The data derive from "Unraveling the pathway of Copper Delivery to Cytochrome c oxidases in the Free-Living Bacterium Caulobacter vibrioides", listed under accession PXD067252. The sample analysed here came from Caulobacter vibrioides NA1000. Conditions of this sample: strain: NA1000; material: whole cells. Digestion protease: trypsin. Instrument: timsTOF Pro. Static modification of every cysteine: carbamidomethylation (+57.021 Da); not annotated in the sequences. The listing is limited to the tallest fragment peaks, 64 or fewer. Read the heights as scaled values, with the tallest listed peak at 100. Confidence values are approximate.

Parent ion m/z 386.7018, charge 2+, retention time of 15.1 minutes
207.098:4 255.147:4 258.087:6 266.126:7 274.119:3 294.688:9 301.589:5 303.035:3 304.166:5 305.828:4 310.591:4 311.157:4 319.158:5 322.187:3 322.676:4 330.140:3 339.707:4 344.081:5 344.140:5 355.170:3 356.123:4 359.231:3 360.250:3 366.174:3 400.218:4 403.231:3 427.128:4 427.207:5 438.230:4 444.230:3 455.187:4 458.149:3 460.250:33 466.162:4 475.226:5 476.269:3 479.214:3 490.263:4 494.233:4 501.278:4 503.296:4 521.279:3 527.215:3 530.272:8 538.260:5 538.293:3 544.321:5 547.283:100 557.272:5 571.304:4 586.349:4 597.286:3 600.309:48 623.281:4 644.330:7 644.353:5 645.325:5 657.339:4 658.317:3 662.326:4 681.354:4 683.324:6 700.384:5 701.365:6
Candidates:
#1 AGPSGLDR [0.98]
PTMs: none
Formula: C31H53N11O12
Share of listed intensity explained: 35%
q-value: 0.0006
Protein: DNA repair protein RecN (CCNA_02062, A0A0H3C835)
Measured neutral mass: 771.389 Da
Order not fixed by the main ion series: L6-R8
Fragment assignments:
mz,ion
322.676,y(6)^2+
403.231,y(3)
460.250,y(4)
547.283,y(5)
644.330,y(6)
701.365,y(7)